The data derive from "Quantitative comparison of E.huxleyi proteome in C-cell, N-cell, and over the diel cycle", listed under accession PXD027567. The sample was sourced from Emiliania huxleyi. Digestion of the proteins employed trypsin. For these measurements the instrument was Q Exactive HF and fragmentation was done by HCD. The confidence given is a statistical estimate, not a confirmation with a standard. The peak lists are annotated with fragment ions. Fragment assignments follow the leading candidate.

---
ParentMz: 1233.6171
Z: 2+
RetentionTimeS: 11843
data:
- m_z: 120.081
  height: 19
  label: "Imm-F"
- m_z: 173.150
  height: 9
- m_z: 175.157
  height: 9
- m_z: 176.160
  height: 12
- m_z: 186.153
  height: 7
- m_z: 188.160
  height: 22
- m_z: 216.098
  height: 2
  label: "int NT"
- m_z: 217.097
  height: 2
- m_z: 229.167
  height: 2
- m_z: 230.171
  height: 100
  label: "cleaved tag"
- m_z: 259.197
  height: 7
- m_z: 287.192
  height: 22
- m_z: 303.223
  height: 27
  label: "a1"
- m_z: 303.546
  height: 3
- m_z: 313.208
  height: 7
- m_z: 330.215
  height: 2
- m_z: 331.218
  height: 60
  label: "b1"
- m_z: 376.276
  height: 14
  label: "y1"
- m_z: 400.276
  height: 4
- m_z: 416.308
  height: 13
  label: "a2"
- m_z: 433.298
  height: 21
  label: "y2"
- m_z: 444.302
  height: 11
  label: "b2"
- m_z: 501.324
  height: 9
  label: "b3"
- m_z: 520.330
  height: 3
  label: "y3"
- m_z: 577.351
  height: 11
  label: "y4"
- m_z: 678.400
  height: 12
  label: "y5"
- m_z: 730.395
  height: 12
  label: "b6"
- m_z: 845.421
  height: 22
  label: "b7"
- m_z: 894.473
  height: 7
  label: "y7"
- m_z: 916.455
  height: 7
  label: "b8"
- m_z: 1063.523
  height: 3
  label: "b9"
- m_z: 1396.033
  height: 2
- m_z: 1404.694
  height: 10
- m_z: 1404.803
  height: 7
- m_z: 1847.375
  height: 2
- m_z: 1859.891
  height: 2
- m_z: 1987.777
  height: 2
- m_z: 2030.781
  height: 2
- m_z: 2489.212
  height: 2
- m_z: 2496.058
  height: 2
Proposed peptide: [+229.1629]-TIGGGDDAFNTFFSETGSGK[+229.1629]
Estimated confidence: 99%
Lower-ranked matches: nothing close
Modifications: a TMT 6/10/11-plex tag on the N-terminus and a TMT 6/10/11-plex tag on K20
Error: +3.2 ppm
Intensity explained: 71%
Cleavages seen: 13 of 19